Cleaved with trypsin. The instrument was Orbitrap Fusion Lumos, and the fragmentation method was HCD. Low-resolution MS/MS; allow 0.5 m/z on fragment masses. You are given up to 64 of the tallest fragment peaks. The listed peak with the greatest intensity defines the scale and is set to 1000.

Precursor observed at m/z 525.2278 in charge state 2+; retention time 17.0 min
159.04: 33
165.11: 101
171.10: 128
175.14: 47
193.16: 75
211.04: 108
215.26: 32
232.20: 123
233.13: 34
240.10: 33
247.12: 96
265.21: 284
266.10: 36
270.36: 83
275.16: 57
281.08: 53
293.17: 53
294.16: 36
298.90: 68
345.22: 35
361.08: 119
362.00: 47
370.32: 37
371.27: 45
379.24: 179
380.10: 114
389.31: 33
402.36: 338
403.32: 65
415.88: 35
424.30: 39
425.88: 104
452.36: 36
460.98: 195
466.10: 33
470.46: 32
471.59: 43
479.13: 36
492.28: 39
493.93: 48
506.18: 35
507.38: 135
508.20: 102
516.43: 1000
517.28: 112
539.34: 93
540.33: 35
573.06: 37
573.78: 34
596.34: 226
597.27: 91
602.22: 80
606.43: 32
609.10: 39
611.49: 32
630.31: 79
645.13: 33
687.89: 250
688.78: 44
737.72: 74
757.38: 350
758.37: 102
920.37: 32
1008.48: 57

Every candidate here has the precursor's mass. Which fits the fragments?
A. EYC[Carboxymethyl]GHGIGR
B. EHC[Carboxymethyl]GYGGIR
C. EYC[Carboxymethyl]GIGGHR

Answer: A
For the b and y ions, the match counts are 13 for A, 5 for B and 11 for C.

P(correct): 99%
Peaks accounted for: [(516.43, "p-H2O²⁺"), (757.38, "y7"), (402.36, "y4"), (265.21, "a2"), (596.34, "y6"), (460.98, "y8²⁺"), (379.24, "y7²⁺"), (232.20, "y2"), (758.37, "y7 isotope"), (539.34, "y5"), (597.27, "y6 isotope"), (270.36, "y5²⁺"), (630.31, "b5-H2O"), (403.32, "y4 isotope"), (275.16, "b2-H2O"), (293.17, "b2"), (175.14, "y1"), (540.33, "y5 isotope"), (345.22, "y3"), (920.37, "y8")]